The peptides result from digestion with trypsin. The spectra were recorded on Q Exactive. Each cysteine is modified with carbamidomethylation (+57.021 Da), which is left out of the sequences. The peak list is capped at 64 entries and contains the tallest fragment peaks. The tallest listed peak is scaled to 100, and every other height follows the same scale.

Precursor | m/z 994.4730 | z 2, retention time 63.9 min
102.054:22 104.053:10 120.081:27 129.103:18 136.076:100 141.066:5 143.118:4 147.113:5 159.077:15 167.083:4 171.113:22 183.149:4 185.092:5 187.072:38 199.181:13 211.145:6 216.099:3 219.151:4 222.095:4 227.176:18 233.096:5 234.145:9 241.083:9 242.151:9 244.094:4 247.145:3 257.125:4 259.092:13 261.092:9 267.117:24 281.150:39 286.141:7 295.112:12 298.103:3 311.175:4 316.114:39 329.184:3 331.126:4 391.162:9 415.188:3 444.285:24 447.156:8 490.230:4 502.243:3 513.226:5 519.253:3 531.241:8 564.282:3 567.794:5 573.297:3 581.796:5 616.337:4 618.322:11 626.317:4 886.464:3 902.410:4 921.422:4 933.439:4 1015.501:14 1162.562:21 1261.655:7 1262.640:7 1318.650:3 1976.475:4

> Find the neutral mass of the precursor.
It is 1986.931 Da, since (m/z − 1.00728) × 2 gives that value.

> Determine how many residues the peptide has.
Number of residues: 18.

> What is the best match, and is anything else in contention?
LGASDSLKNEFVGEEMYV
Confidence in the match: firm, 99%

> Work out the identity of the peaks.
imm. E	102.054
imm. M	104.053
imm. F	120.081
imm. Y	136.076
AS-H2O internal	141.066
a2+	143.118
AS internal	159.077
b2+	171.113
GE internal	187.072
GAS internal	216.099
FV-CO internal	219.151
EM-CO internal	233.096
EE-H2O internal	241.083
b3+	242.151
NE internal	244.094
FV internal	247.145
EE internal	259.092
EM internal	261.092
MY-CO internal	267.117
y2+	281.150
VGE internal	286.141
MY internal	295.112
GEE-H2O internal	298.103
b4-H2O+	311.175
GEE internal	316.114
b4+	329.184
GASD internal	331.126
NEF internal	391.162
GEEM internal	447.156
NEFV internal	490.230
b6-H2O+	513.226
b6+	531.241
b11++	581.796
b7-H2O+	626.317
b9+	886.464
b10+	1015.501
b11+	1162.562
b12+	1261.655
b13+	1318.650

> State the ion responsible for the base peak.
Peak m/z 136.076 -> imm. Y: the immonium ion of tyrosine.